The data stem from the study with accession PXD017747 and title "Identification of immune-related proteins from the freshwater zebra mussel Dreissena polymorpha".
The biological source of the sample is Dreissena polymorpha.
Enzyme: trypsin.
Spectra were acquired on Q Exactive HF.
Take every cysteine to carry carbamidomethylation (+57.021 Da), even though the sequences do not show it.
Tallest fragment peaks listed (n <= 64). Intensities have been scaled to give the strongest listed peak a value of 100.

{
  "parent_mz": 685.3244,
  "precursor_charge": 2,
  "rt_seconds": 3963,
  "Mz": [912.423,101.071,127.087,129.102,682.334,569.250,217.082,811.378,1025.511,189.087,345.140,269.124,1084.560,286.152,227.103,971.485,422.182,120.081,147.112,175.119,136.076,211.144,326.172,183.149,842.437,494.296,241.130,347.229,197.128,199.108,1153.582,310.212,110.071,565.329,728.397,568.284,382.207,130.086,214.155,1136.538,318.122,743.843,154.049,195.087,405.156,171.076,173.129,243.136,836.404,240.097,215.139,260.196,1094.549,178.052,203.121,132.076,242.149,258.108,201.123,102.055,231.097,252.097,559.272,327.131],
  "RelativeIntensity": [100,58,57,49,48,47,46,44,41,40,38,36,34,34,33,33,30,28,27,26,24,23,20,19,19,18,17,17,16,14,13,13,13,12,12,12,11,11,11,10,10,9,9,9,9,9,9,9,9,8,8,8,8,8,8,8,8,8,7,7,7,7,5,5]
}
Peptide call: SEQLTELFSCR, very strong, 99%
Bonds covered: 8 of 10
From protein: 40S ribosomal protein S15 (DPMN_107047, A0A9D4QKN1)
Position in protein: 30-40
Peak annotations: 912.423: y7, 101.071: imm(Q), 682.334: y5, 569.250: y4, 217.082: b2, 811.378: y6, 1025.511: y8, 189.087: a2, 345.140: b3, 422.182: y3, 120.081: imm(F), 175.119: y1, 197.128: internal-LT-H2O, 568.284: y9-H2O++, 214.155: internal-QL-CO, 1136.538: y9-NH3, 318.122: y2-NH3, 405.156: y3-NH3, 243.136: internal-EL, 240.097: internal-EQ-H2O, 215.139: internal-LT, 242.149: internal-QL, 258.108: internal-EQ, 102.055: imm(E), 231.097: internal-TE, 559.272: b5, 327.131: b3-H2O